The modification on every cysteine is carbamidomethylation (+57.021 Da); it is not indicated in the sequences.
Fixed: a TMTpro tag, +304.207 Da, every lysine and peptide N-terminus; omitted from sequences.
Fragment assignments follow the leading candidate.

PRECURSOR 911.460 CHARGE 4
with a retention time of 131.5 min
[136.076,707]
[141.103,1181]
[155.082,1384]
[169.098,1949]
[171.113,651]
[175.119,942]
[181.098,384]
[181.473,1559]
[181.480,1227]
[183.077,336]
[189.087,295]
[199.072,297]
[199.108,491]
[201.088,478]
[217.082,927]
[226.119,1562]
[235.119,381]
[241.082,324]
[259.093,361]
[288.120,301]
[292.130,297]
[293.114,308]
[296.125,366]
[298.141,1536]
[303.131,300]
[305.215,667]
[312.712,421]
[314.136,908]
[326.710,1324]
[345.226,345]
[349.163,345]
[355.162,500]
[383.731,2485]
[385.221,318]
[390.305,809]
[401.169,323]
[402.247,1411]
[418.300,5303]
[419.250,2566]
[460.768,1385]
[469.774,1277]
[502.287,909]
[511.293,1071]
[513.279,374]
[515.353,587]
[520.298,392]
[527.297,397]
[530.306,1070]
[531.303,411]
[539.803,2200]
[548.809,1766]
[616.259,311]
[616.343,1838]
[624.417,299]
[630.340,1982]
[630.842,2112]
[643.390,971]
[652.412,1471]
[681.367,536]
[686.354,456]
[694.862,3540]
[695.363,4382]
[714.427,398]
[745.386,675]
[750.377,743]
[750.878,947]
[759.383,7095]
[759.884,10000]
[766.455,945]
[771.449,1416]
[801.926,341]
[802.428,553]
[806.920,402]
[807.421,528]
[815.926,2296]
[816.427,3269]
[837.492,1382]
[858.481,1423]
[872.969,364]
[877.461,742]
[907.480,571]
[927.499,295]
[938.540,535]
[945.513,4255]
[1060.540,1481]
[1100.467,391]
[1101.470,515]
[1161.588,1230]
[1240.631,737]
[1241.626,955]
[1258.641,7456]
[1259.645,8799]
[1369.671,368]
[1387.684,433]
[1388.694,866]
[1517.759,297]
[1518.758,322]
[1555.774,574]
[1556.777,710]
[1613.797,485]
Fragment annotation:
136.08  immonium Y
141.10  int. PA-CO
155.08  int. GP
169.10  int. PA
171.11  int. GL
175.12  y1
181.10  int. PT-H2O
183.08  int. EA-H2O
189.09  int. SE-CO
199.07  int. SE-H2O
199.11  int. PT
201.09  int. EA
217.08  int. SE
226.12  int. AGP
235.12  int. PH
241.08  int. EE-H2O
259.09  int. EE
288.12  int. SEA
293.11  int. YE
296.13  int. PTD-H2O
298.14  int. PAE
303.13  int. SSGA
305.22  cleaved tag
314.14  int. PTD
326.71  b3++
345.23  y3
349.16  int. PHN
355.16  int. EAGP
383.73  b4++
385.22  y4-NH3
390.31  a1
401.17  int. PTDS
402.25  y4
418.30  b1
419.25  b5++
460.77  b6-H2O++
469.77  b6++
511.29  b7-H2O++
513.28  y5-NH3
515.35  b2
520.30  b7++
530.31  y5
539.80  b8-H2O++
548.81  b8++
624.42  a3
630.34  b9++
630.84  b9++ iso1
643.39  y6
652.41  b3
686.35  b10-NH3++
694.86  b10++
695.36  b10++ iso1
714.43  y7
750.38  b11-H2O++
750.88  b11-H2O++ iso1
759.38  b11++
759.88  b11++ iso1
766.46  b4
771.45  y8
806.92  b12-H2O++
807.42  b12-H2O++ iso1
815.93  b12++
816.43  b12++ iso1
837.49  b5
858.48  y9
927.50  y10-H2O
938.54  b6
945.51  y10
1060.54  y11
1161.59  y12
1240.63  y13-H2O
1241.63  b21++
1258.64  y13
1259.65  y13 iso1
1369.67  y14-H2O
1387.68  y14
1517.76  b11
1518.76  b11 iso1
1555.77  y16
1556.78  y16 iso1
Proposed peptides:
  LPHNATTGYEELLSEAGPAEPTDSSGALQGGLR - confident
Molecular formula: C150[13C]7H249N41[15N]2O56
Monoisotopic mass: 3641.8134 Da
Matched intensity: 90%
Bond coverage: 26 of 32
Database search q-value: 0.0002
Organism: Mus musculus
Stretches of unproven order: L13-G17, P18-A19, G31-L32

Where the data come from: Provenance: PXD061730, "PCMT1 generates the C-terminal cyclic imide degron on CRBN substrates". The study's record names Homo sapiens and Mus musculus. Sample details: run type: fraction series; material: hippocampus; tmt channels: wild type and Crbn knockout mice (4 each); fraction: 10. The digesting enzyme was trypsin. The measurements used Orbitrap Eclipse as the mass spectrometer and HCD for fragmentation.